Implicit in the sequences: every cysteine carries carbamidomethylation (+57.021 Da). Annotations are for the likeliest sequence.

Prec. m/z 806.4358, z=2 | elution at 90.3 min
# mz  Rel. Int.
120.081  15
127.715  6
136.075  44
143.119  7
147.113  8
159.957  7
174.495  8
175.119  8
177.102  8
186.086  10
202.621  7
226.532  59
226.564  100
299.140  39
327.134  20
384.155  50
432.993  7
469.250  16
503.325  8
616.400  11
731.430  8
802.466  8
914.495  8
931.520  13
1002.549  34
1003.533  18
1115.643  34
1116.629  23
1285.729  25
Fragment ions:
ion	m/z
y1+	147.113
y5+	503.325
y6+	616.400
y7+	731.430
y8+	802.466
y9+	931.520
y10+	1002.549
y11+	1115.643
y13+	1285.729
b2+	327.134
b3+	384.155
y9-NH3+	914.495
a2+	299.140
Y immonium	136.075
Top candidate: YYGILAEADLGSVLK
P(correct): 99%
PTMs: none
Molecular formula: C75H118N16O23
Theoretical neutral mass: 1610.8556 Da
Precursor mass error: +0.9 ppm
Intensity explained: 51%
Bonds covered: 10 of 14
Source protein: tRNA ligase (FOMPIDRAFT_1111366, S8ESC6)
Neutral mass: 1610.857 Da
Residues the ladder does not order: G11-L14

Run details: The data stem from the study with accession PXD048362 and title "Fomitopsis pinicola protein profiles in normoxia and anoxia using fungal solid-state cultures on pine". Organism(s): Fomitopsis pinicola. Enzymatic digestion was performed using trypsin. Recorded on Orbitrap Exploris 480.